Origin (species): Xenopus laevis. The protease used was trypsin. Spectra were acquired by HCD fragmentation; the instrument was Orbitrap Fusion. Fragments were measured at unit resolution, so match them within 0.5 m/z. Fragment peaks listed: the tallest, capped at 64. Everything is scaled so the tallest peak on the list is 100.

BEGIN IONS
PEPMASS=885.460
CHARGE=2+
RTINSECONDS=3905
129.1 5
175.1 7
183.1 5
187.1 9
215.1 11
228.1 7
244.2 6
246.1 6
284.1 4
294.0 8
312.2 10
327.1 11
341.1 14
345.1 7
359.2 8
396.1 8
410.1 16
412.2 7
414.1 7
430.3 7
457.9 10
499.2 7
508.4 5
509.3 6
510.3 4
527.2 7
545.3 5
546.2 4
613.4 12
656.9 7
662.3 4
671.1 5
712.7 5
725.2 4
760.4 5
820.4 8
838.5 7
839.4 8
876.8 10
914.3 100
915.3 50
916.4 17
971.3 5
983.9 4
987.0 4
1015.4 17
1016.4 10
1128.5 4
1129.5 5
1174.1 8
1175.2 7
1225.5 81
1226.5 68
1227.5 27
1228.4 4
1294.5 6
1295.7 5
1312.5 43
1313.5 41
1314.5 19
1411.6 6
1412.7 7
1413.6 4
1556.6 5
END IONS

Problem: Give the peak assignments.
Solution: y1 = 175.1, y6 = 760.4, y8 = 914.3, y8(2+) = 457.9, y9 = 1015.4, y10 = 1128.5, y11 = 1225.5, y11(2+) = 613.4, y12 = 1312.5, y12(2+) = 656.9, y13 = 1411.6, b2 = 215.1, b4 = 359.2, b6 = 545.3, y12-H2O = 1294.5, b4-H2O = 341.1, b6-H2O = 527.2, b9-H2O = 838.5, a2 = 187.1, a5 = 430.3, y8 isotope = 915.3, y9 isotope = 1016.4, y11 isotope = 1226.5, y12-H2O isotope = 1295.7, y12 isotope = 1313.5, y13 isotope = 1412.7

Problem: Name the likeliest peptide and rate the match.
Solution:
  ITGSVSPLTPGPEEVMR | 99%

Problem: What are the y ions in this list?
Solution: y1, y6, y8, y9, y10, y11, y12 and y13.